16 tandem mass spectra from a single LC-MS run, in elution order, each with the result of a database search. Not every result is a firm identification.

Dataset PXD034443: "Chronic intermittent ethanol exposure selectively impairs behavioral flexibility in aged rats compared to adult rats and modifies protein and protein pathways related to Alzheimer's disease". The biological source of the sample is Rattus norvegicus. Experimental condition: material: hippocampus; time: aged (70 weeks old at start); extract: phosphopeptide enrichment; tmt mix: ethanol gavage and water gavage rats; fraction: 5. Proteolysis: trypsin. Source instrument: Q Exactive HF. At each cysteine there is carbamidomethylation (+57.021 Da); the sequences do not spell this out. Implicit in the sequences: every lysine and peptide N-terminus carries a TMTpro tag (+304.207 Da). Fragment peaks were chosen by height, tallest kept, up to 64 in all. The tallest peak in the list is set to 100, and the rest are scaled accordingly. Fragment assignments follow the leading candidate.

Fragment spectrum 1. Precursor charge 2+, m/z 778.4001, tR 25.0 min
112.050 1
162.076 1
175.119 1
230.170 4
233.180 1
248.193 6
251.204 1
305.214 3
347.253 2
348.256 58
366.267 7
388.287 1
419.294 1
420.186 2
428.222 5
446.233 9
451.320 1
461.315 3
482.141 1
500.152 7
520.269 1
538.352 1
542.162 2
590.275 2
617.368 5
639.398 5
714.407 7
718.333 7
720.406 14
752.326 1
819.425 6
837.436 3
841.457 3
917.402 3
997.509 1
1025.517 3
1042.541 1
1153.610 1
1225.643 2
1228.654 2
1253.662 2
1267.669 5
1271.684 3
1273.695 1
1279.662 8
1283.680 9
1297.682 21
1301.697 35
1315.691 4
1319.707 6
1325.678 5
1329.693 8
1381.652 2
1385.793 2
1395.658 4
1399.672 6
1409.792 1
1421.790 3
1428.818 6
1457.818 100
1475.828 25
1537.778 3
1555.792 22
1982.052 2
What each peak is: y1 451.32 | y2 538.35 | y3 639.40 | y5 841.46 | b1 461.32 | b5 917.40 | y7-H3PO4 997.51 | b3-H3PO4 617.37 | b5-H3PO4 819.43 | precursor 1555.79 | tag ion 305.21
Possible identities:
1. RSS[Phospho]SDTSK (possible, 50%)
2. RS[Phospho]SSDTSK (unlikely, 35%)
The doubt is over which residue is modified.

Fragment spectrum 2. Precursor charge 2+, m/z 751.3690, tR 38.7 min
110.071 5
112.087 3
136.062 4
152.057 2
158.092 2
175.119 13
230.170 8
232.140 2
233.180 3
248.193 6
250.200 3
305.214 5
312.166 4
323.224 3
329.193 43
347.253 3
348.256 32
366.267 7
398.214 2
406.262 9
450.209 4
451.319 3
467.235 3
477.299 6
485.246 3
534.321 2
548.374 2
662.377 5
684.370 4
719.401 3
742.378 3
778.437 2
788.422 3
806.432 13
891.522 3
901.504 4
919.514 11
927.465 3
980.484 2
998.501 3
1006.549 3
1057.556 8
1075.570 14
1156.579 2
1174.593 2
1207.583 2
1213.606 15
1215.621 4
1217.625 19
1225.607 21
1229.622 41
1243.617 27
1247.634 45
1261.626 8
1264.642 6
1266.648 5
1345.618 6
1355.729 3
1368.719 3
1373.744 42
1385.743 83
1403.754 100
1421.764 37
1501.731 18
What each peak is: y1 175.12 | y2 232.14 | y3 329.19 | b1 406.26 | b2 477.30 | b3 534.32 | b4 662.38 | b5 719.40 | b6 806.43 | b7 919.51 | b8 1006.55 | y1-NH3 158.09 | y3-NH3 312.17 | y4-H3PO4 398.21 | y5-H3PO4 485.25 | y10-H3PO4 927.47 | y11-H3PO4 998.50 | b6-H2O 788.42 | b7-H2O 901.50 | b9-H3PO4 1075.57 | a6 778.44 | a7 891.52 | precursor 1501.73 | imm(R-NH3) 112.09 | tag ion 305.21
Possible identities:
1. TAGQGSISS[Phospho]PGR (confident, 99%)

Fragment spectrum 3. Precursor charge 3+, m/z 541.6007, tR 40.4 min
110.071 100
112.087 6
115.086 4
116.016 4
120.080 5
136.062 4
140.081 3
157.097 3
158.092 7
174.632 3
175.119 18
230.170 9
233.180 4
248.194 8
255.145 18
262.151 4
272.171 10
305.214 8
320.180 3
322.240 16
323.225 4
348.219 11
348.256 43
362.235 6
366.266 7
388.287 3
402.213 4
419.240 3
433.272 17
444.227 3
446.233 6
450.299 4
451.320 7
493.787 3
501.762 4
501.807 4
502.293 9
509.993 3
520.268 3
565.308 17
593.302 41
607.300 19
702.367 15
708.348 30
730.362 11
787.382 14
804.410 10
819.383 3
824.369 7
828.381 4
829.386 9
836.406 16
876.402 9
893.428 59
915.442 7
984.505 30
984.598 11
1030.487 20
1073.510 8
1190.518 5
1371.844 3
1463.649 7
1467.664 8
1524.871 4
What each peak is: y1 175.12 | y2 272.17 | y3 419.24 | y5 607.30 | y6 708.35 | y7 836.41 | y8 893.43 | y9 1030.49 | y10 1190.52 | b1 362.24 | b2 433.27 | b3 593.30 | b4 730.36 | b5 787.38 | b6 915.44 | b8 1073.51 | y1-NH3 158.09 | y2-NH3 255.15 | y3-NH3 402.21 | y7-NH3 819.38 | y8-NH3 876.40 | a3 565.31 | a4 702.37 | imm(H) 110.07 | imm(R-NH3) 112.09 | imm(F) 120.08 | tag ion 305.21
Possible identities:
1. GACHGQTGMFPR (confident, 99%)

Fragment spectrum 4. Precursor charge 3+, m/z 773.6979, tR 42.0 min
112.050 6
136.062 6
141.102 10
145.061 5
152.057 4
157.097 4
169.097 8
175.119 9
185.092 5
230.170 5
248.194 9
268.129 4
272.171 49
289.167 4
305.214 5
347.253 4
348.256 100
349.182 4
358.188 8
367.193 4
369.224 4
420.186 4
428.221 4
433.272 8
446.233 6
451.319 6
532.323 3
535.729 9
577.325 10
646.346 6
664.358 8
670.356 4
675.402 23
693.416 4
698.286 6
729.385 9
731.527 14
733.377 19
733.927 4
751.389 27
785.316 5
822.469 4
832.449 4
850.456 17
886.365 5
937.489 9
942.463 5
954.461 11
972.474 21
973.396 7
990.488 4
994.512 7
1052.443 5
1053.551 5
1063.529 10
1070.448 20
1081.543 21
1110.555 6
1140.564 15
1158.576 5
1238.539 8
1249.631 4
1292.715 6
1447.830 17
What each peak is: y1 175.12 | y2 272.17 | y6 698.29 | y7 785.32 | y8 886.37 | y9 973.40 | y10 1070.45 | y10²⁺ 535.73 | y12 1238.54 | b1 433.27 | b3 577.33 | b4 664.36 | b5 751.39 | b6 850.46 | b7 937.49 | b8 994.51 | b9 1081.54 | b11 1249.63 | y10-H3PO4 972.47 | y10-H2O 1052.44 | y12-H3PO4 1140.56 | b4-H2O 646.35 | b5-H2O 733.38 | b6-H2O 832.45 | b9-H2O 1063.53 | a9 1053.55 | int PA-CO 141.10 | int GS 145.06 | int SP-CO 157.10 | int PA 169.10 | int SP 185.09 | tag ion 305.21
Possible identities:
1. QGSSSVSGSPAPSTSGTST[Phospho]PR (likely, 75%)
2. QGSSSVSGSPAPSTSGTS[Phospho]TPR (unlikely, 15%)
3. QGSSSVSGSPAPSTSGT[Phospho]STPR (unlikely, 5%)
The doubt is over which residue is modified.

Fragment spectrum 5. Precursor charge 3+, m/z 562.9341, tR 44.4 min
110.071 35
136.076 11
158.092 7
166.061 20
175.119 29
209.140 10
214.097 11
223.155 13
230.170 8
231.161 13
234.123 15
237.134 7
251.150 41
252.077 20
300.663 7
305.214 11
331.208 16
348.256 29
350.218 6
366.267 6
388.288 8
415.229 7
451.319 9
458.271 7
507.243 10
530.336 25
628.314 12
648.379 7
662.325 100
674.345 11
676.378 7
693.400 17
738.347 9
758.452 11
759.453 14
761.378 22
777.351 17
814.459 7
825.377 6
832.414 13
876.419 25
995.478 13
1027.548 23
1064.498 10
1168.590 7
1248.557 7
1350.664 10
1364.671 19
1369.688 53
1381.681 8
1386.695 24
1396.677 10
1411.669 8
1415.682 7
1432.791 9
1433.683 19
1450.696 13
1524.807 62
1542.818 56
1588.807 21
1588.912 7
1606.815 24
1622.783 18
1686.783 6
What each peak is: y1 175.12 | y6 738.35 | y7 825.38 | b1²⁺ 231.16 | b2 628.31 | y1-NH3 158.09 | y4-CH4SO 458.27 | y6-CH4SO 674.35 | y7-CH4SO 761.38 | y8-CH4SO 832.41 | y9-CH4SO 995.48 | b2-H3PO4 530.34 | b3-H3PO4 693.40 | b8-H3PO4 1168.59 | b8-H2O 1248.56 | precursor 1686.78 | imm(Y) 136.08 | tag ion 305.21
Possible identities:
1. RS[Phospho]YASSETM[Oxidation]VR (probable, 90%)

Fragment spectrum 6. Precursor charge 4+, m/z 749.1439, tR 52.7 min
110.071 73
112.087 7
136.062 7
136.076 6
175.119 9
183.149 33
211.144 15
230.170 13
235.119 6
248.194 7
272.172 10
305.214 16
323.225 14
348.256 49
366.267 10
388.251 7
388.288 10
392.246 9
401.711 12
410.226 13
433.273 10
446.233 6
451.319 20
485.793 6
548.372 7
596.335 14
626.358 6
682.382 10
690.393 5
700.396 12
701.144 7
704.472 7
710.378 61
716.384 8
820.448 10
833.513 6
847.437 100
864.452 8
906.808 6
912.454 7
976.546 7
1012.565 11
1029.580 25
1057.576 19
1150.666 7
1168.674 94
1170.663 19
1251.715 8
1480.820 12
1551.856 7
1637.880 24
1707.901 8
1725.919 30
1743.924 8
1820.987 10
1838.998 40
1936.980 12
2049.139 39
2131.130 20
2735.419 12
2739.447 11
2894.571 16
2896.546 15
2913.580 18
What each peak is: y1 175.12 | y2 272.17 | y3 704.47 | y4 833.51 | y5²⁺ 485.79 | y7 1168.67 | y13²⁺ 912.45 | y14 1936.98 | y16³⁺ 716.38 | b1 433.27 | b2 596.34 | b3 710.38 | b4 847.44 | b6 1057.58 | b7 1170.66 | y7-H2O 1150.67 | y8-H3PO4 1251.72 | y8-H3PO4²⁺ 626.36 | y9-H3PO4²⁺ 690.39 | y10-H3PO4 1480.82 | y11-H3PO4 1551.86 | y13-H3PO4 1725.92 | y14-H3PO4 1839.00 | y15-H3PO4²⁺ 976.55 | y16-H3PO4 2049.14 | b13-H3PO4²⁺ 864.45 | a3 682.38 | a6 1029.58 | int PI-CO 183.15 | int PI 211.14 | int HP 235.12 | imm(H) 110.07 | imm(R-NH3) 112.09 | imm(Y) 136.08 | tag ion 305.21
Possible identities:
1. QYNHPILSSATQT[Phospho]PTHEKPR (confident, 99%)

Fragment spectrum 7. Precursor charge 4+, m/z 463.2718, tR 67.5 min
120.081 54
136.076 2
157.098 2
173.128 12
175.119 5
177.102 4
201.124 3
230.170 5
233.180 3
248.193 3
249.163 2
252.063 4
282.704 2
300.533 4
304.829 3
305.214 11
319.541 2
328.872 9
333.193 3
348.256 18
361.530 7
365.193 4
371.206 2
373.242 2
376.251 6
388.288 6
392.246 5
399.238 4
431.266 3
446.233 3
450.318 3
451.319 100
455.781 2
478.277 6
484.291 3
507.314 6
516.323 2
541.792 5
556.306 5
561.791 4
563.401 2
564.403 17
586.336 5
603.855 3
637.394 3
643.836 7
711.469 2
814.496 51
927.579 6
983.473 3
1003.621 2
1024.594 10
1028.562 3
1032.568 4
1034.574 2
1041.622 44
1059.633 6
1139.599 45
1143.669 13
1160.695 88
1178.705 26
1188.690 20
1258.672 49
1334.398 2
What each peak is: y1 451.32 | y2 564.40 | y2²⁺ 282.70 | y3 711.47 | b3²⁺ 373.24 | b3³⁺ 249.16 | b4³⁺ 304.83 | b6²⁺ 541.79 | b6³⁺ 361.53 | b7 1139.60 | b8²⁺ 643.84 | b4-H3PO4 814.50 | b5-H3PO4 927.58 | b7-H3PO4 1041.62 | b7-NH3²⁺ 561.79 | b8-H3PO4 1188.69 | imm(F) 120.08 | tag ion 305.21
Possible identities:
1. RRQS[Phospho]LGGFLK (confident, 99%)

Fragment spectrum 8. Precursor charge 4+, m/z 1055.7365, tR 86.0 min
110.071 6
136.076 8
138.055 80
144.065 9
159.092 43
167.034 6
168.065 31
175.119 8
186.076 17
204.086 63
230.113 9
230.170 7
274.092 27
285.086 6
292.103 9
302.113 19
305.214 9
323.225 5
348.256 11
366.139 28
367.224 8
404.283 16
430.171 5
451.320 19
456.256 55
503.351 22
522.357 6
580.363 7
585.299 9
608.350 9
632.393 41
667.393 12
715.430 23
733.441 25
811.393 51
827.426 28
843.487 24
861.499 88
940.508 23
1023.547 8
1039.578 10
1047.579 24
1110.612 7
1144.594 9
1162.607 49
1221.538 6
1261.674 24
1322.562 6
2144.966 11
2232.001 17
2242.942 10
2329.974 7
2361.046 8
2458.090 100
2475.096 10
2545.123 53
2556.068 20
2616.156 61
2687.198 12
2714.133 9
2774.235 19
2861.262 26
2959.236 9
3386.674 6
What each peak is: y1 175.12 | y4 456.26 | y5 585.30 | y7 811.39 | y19 2242.94 | y20 2329.97 | y22 2556.07 | y24 2714.13 | y27 2959.24 | b1 404.28 | b2 503.35 | b3 632.39 | b4 733.44 | b5 861.50 | b6 1047.58 | b7 1162.61 | b8 1261.67 | y19-H3PO4 2144.97 | y20-H3PO4 2232.00 | y21-H3PO4 2361.05 | y22-H3PO4 2458.09 | y23-H3PO4 2545.12 | y24-H3PO4 2616.16 | y25-H3PO4 2687.20 | y26-H3PO4 2774.24 | y27-H3PO4 2861.26 | b4-H2O 715.43 | b5-H2O 843.49 | b7-H2O 1144.59 | int TQ 230.11 | int WD 302.11 | int QWD 430.17 | imm(W) 159.09 | tag ion 305.21
Possible identities:
1. VVETQWDVSSAASPESPQECARPEEPAS[Phospho]PEEPPSR (probable, 90%)
2. VVETQWDVSSAASPES[Phospho]PQECARPEEPASPEEPPSR (unlikely, 10%)
The doubt is over which residue is modified.

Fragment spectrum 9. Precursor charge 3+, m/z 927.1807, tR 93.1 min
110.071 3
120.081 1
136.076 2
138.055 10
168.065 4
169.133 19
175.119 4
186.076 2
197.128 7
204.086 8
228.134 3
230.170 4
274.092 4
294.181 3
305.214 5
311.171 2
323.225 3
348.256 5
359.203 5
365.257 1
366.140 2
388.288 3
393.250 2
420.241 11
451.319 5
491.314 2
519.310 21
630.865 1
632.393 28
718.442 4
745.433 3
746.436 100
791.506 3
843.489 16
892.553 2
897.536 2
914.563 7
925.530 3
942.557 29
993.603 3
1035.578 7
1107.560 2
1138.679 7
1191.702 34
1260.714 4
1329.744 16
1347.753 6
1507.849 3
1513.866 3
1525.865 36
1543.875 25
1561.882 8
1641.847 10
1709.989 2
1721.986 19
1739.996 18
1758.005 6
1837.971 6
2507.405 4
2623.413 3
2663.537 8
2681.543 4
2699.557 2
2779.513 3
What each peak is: y1 175.12 | y3 359.20 | y4 791.51 | y5 892.55 | y6 993.60 | y8 1191.70 | y12 1641.85 | y14 1837.97 | b1 420.24 | b2 519.31 | b3 632.39 | b4 746.44 | b5 843.49 | b6 942.56 | b8 1138.68 | y9-H3PO4 1260.71 | y9-H3PO4²⁺ 630.87 | y10-H3PO4 1347.75 | y12-H3PO4 1543.88 | y14-H3PO4 1740.00 | b6-NH3 925.53 | a2 491.31 | a4 718.44 | a6 914.56 | precursor 2779.51 | int PV-CO 169.13 | int PV 197.13 | int LN 228.13 | int PVP 294.18 | int NPV 311.17 | int PVPV 393.25 | tag ion 305.21
Possible identities:
1. DVLNPVPVPVSS[Phospho]PTTTKPSR (confident, 99%)

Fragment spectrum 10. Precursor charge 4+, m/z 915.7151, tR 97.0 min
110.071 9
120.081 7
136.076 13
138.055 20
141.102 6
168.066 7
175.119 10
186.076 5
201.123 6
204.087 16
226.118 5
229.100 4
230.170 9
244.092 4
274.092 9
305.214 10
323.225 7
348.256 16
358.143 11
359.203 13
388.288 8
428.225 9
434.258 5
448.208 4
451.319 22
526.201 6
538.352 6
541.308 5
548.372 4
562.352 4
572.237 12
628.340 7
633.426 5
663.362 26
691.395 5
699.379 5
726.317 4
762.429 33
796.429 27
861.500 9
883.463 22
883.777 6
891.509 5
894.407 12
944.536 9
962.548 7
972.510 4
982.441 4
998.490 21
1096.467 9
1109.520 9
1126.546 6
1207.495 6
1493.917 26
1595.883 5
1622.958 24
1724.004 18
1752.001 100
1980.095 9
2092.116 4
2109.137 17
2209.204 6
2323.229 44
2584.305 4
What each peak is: y1 175.12 | y3 359.20 | y4 526.20 | y6 726.32 | y8 894.41 | y10 1096.47 | b1 434.26 | b3 663.36 | b4 762.43 | b5 861.50 | b6 962.55 | b8 1493.92 | b9 1622.96 | b10 1752.00 | b12 1980.10 | b13 2109.14 | b15 2323.23 | y4-H3PO4 428.23 | y5-H3PO4 541.31 | y6-H3PO4 628.34 | y7-H3PO4 699.38 | y8-H3PO4 796.43 | y9-H3PO4 883.46 | y10-H3PO4 998.49 | y11-H3PO4 1126.55 | y11-NH3 1207.50 | b6-H2O 944.54 | b13-NH3 2092.12 | a10 1724.00 | int VT 201.12 | int PM 229.10 | int QD 244.09 | int EPM 358.14 | int KE 562.35 | int PMEVD 572.24 | int TVK 633.43 | int KEE 691.40 | tag ion 305.21
Possible identities:
1. ETQVVTVKEEPMEVDIQDSPASIS[Phospho]PSR (confident, 99%)

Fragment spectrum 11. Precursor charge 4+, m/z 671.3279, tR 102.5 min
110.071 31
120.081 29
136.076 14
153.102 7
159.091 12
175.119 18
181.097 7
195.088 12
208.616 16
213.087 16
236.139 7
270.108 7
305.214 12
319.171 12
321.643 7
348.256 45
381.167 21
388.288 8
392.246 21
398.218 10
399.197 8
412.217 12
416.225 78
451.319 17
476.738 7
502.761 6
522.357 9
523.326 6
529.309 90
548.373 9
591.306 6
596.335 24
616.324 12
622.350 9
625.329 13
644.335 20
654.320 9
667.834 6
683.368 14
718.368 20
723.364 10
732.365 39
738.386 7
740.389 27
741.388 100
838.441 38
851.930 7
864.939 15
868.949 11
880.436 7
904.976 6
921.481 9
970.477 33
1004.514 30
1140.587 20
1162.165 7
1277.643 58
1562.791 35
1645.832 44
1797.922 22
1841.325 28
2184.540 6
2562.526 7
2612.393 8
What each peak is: y1 175.12 | y3 319.17 | y4 416.23 | y4²⁺ 208.62 | y5 529.31 | y6 644.34 | y7 741.39 | y8 838.44 | b1 392.25 | b3 596.34 | b4 683.37 | b5 740.39 | b7 970.48 | b9 1140.59 | b10 1277.64 | b11²⁺ 732.37 | b12 1562.79 | y4-H2O 398.22 | y4-NH3 399.20 | y9-H3PO4 921.48 | b13-H2O 1645.83 | int GH 195.09 | int PD 213.09 | int GHW 381.17 | imm(H) 110.07 | imm(F) 120.08 | imm(W) 159.09 | tag ion 305.21
Possible identities:
1. SFGSGTELGHWVTT[Phospho]PPDIPGSR (probable, 95%)

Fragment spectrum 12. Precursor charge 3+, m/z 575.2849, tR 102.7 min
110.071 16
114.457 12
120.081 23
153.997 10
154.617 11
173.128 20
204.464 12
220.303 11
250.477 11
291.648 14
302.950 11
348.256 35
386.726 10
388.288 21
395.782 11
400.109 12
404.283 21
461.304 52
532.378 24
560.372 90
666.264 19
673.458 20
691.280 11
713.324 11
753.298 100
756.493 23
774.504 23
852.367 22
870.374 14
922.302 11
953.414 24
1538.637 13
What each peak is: b1 404.28 | b2 461.30 | b3 560.37 | b4 673.46 | b5 774.50 | y5-H3PO4 666.26 | y6-H3PO4 753.30 | y7-H3PO4 852.37 | y8-H3PO4 953.41 | b5-H2O 756.49 | a3 532.38 | imm(F) 120.08
Possible identities:
1. VGVLTVSDS[Phospho]CFR (probable, 95%)
2. VGVLTVS[Phospho]DSCFR (unlikely, 5%)
The doubt is over which residue is modified.

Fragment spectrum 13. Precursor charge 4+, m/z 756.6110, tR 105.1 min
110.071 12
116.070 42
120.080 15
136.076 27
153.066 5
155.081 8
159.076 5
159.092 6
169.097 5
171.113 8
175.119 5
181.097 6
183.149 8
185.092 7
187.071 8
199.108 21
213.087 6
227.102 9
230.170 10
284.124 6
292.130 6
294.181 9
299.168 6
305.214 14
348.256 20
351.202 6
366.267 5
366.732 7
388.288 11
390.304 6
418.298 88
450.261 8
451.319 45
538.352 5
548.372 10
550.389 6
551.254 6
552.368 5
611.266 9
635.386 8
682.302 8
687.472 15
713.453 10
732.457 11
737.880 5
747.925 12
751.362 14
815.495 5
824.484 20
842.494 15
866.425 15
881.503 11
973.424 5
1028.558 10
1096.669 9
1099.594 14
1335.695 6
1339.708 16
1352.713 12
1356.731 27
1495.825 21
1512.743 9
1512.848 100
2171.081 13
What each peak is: y1 116.07 | b1 418.30 | b4 713.45 | b5 842.49 | b7 1028.56 | b8 1099.59 | y2-H3PO4 199.11 | y9-H3PO4 866.43 | b5-H2O 824.48 | b6-H2O 881.50 | a1 390.30 | int PPTEGE 611.27 | imm(Y) 136.08 | tag ion 305.21
Possible identities:
1. LPPTEGEAYQTPGAGQGTPESSGPLT[Phospho]P (unlikely, 30%)
2. LPPTEGEAYQTPGAGQGTPESS[Phospho]GPLTP (unlikely, 15%)
3. LPPTEGEAYQT[Phospho]PGAGQGTPESSGPLTP (unlikely, 10%)
4. LPPTEGEAYQTPGAGQGTPES[Phospho]SGPLTP (unlikely, 10%)
5. another sequence or form (unlikely, 35%)
The doubt is over which residue is modified.

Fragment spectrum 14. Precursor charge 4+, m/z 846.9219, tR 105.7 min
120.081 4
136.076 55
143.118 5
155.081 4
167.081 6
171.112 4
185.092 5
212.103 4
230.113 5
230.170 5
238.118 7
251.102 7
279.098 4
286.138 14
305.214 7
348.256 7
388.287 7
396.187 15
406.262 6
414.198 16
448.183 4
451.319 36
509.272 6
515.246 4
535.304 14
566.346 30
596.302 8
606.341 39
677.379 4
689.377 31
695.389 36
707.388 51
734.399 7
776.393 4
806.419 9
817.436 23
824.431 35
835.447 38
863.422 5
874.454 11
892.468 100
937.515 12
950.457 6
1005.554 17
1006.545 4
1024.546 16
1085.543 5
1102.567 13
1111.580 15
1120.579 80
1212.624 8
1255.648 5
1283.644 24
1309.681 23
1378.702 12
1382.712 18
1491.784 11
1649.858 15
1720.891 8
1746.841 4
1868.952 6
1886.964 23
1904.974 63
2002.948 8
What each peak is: y1 451.32 | y2 566.35 | y3 695.39 | y4 824.43 | y5 937.52 | y6 1024.55 | y7 1111.58 | y8 1212.62 | y9 1309.68 | y16 2002.95 | b1 406.26 | b2 535.30 | b3 606.34 | b4 707.39 | b5 835.45 | b6 892.47 | b7 1005.55 | b8 1120.58 | b9 1283.64 | b10 1382.71 | y3-H2O 677.38 | y4-H2O 806.42 | y6-H2O 1006.55 | y10-H3PO4 1378.70 | y11-H3PO4 1491.78 | y13-H3PO4 1649.86 | y14-H3PO4 1720.89 | y16-H3PO4 1904.97 | b4-H2O 689.38 | b5-H2O 817.44 | b6-H2O 874.45 | b8-H2O 1102.57 | a9 1255.65 | int GL-CO 143.12 | int PS-H2O 167.08 | int GL 171.11 | int PS 185.09 | int TQ-H2O 212.10 | int TQ 230.11 | int DY-CO 251.10 | int DY 279.10 | int GLD 286.14 | int QGLD 414.20 | imm(Y) 136.08 | tag ion 305.21
Possible identities:
1. TEATQGLDYVPSAGTIS[Phospho]PTSSLEEDK (confident, 98%)

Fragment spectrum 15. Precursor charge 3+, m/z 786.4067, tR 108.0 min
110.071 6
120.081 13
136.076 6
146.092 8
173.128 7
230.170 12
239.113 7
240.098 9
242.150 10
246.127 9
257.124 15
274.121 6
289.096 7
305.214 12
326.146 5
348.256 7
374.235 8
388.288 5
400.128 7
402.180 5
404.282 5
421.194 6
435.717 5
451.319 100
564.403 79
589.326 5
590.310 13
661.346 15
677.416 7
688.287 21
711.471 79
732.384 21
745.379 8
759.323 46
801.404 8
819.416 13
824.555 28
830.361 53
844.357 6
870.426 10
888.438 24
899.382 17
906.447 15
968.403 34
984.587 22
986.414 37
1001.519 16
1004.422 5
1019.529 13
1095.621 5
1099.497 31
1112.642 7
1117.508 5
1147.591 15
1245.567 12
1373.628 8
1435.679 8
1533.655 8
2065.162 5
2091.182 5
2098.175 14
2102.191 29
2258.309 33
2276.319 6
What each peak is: y1 451.32 | y2 564.40 | y3 711.47 | y4 824.56 | y5 984.59 | y6 1112.64 | b3 688.29 | b4 759.32 | b5 830.36 | b7 1004.42 | b8 1117.51 | b9 1245.57 | b10 1373.63 | b11 1533.66 | y6-NH3 1095.62 | b3-H3PO4 590.31 | b4-H3PO4 661.35 | b5-H3PO4 732.38 | b6-H3PO4 819.42 | b6-H2O 899.38 | b7-H3PO4 906.45 | b7-H2O 986.41 | b8-H3PO4 1019.53 | b8-H2O 1099.50 | b9-H3PO4 1147.59 | b11-H3PO4 1435.68 | int IQ 242.15 | int CL-CO 246.13 | int QQ 257.12 | int CL 274.12 | int QC 289.10 | int QCL 402.18 | imm(F) 120.08 | tag ion 305.21
Possible identities:
1. S[Phospho]SEAASSIQQCLFLK (likely, 70%)
2. SS[Phospho]EAASSIQQCLFLK (unlikely, 25%)
The doubt is over which residue is modified.

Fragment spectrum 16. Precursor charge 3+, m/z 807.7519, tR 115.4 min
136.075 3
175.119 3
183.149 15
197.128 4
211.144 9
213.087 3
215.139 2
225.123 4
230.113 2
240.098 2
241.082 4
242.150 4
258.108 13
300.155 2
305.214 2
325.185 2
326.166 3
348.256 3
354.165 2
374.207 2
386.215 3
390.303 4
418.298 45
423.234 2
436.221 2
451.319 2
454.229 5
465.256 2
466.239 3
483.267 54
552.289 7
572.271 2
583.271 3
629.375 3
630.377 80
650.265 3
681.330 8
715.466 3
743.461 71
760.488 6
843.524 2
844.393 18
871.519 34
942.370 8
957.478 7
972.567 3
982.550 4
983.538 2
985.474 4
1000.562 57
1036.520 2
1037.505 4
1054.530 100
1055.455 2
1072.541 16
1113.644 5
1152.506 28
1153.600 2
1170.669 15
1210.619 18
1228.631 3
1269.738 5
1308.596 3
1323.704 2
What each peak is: y1 175.12 | y4 386.22 | y5 483.27 | y6 650.27 | y8 942.37 | y9 1055.46 | y10 1152.51 | y12 1308.60 | b1 418.30 | b3 630.38 | b4 743.46 | b5 871.52 | b6 1000.56 | b7 1113.64 | b8 1170.67 | b9 1269.74 | y5-NH3 466.24 | y6-H3PO4 552.29 | y7-H3PO4 681.33 | y8-H3PO4 844.39 | y9-H3PO4 957.48 | y10-H3PO4 1054.53 | y11-H3PO4 1153.60 | y12-H3PO4 1210.62 | y13-H3PO4 1323.70 | b6-H2O 982.55 | b6-NH3 983.54 | a1 390.30 | a4 715.47 | a5 843.52 | a6 972.57 | int PL-CO 183.15 | int VP 197.13 | int PL 211.14 | int PD 213.09 | int QE-CO 230.11 | int QE-H2O 240.10 | int LQ 242.15 | int QE 258.11 | int EIG 300.16 | int PLY 374.21 | int PDLQ 454.23 | int PDLQE 583.27 | imm(Y) 136.08 | tag ion 305.21
Possible identities:
1. LPDLQEIGVPLYES[Phospho]PPGGR (confident, 99%)